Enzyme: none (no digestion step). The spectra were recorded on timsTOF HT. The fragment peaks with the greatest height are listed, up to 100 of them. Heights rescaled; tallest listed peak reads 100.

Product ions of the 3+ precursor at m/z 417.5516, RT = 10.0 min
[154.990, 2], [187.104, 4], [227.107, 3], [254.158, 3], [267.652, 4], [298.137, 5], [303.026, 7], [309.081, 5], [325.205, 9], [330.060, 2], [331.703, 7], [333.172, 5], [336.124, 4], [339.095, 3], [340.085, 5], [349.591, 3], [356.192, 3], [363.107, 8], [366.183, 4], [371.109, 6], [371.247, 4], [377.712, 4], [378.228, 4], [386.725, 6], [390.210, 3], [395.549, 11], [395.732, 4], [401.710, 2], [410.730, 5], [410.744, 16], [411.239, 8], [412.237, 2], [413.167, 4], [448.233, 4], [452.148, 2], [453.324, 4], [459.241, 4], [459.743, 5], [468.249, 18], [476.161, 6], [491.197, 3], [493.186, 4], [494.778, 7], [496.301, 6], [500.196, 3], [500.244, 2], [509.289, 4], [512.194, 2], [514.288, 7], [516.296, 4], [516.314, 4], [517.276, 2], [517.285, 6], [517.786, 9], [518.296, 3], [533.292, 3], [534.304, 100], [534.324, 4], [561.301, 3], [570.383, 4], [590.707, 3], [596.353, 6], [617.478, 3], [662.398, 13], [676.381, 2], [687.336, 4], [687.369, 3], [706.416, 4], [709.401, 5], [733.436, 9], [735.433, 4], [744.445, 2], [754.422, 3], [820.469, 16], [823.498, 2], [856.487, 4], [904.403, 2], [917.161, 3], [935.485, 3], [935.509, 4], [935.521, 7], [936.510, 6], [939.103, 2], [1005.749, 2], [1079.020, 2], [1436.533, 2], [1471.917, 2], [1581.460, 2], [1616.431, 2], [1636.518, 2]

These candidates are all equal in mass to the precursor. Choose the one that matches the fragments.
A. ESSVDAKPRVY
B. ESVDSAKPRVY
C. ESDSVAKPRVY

B. Looking at matched b and y ions, we get 7 for A, 9 for B and 7 for C.

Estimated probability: 0.99
Matched peaks: 267.652 y4^2+ | 298.137 b3-18 | 331.703 y5^2+ | 413.167 b4-18 | 459.241 y8-18^2+ | 459.743 y8-18^2+ iso1 | 468.249 y8^2+ | 500.196 b5-18 | 516.296 y4-18 | 517.276 y4-17 | 517.786 y9^2+ | 534.304 y4 | 561.301 y10^2+ | 662.398 y5 | 733.436 y6 | 820.469 y7